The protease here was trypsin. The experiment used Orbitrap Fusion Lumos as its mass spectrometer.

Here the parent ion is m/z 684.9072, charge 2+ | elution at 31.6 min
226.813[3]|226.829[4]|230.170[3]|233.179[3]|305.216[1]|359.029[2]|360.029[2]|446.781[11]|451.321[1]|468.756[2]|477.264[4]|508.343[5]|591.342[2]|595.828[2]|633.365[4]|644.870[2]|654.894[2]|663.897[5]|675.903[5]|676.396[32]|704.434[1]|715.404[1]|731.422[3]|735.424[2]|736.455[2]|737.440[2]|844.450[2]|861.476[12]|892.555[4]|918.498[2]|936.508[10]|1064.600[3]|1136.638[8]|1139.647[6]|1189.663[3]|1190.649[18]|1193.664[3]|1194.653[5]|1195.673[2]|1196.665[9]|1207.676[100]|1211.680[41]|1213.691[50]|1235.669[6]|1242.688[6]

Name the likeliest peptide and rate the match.
(tmtpro)-GDRVEGK(tmtpro) (highly likely)

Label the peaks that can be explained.
305.216 tag ion; 446.781 y5++; 451.321 y1+; 477.264 b2+; 508.343 y2+; 633.365 b3+; 675.903 parent-H2O++; 676.396 parent-NH3++; 715.404 b4-NH3+; 736.455 y4+; 844.450 b5-NH3+; 861.476 b5+; 892.555 y5+; 918.498 b6+

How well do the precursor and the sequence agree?
The m/z should be 684.9082 in theory, so the error is -1.4 ppm.

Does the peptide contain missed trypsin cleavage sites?
1; cleavage was missed after R3.

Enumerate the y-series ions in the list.
y1, y2, y4 and y5.